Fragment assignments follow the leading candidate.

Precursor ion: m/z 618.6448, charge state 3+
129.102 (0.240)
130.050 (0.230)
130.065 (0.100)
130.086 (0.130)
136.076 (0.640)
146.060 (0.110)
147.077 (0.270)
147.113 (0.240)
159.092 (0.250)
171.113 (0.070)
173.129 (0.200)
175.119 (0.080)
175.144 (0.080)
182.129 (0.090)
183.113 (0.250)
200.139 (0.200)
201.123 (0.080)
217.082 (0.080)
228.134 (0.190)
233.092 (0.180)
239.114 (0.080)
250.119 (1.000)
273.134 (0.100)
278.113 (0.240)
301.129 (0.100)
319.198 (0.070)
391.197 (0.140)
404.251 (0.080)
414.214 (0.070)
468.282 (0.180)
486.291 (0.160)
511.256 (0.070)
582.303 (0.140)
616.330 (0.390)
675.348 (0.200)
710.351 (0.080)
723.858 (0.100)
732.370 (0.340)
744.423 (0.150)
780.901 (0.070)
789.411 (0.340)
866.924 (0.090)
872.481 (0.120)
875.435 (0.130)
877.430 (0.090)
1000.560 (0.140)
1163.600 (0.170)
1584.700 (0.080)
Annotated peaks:
y1-H2O+: 129.102
y1-NH3+: 130.086
imm Y: 136.076
y1+: 147.113
imm W: 159.092
internal-TV-CO: 173.129
internal-TV-H2O: 183.113
internal-LN-CO: 200.139
internal-TV: 201.123
internal-LN: 228.134
a2+: 250.119
internal-NW-CO: 273.134
b2+: 278.113
internal-NW: 301.129
b3+: 391.197
y4+: 404.251
internal-LNW: 414.214
y10++: 582.303
y6+: 616.330
y11++: 675.348
y12-NH3++: 723.858
y12++: 732.370
y7+: 744.423
y8+: 872.481
y10+: 1163.600
Suggested sequence: NYLNWYQQKPDGTVK
P(correct): 99%
Elemental formula: C85H124N22O25
Theoretical neutral mass: 1852.9108 Da
Error: +1.0 ppm
Bond coverage: 9 of 14
Peptide ends: one end was not made by the enzyme
Order not shown by the fragments: N1-Y2, Y6-Q7, P10-D11, G12-V14

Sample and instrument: Sample species: Mus musculus. Sample conditions: material: brain. The proteins underwent trypsin digestion. Acquisition was done on Q Exactive.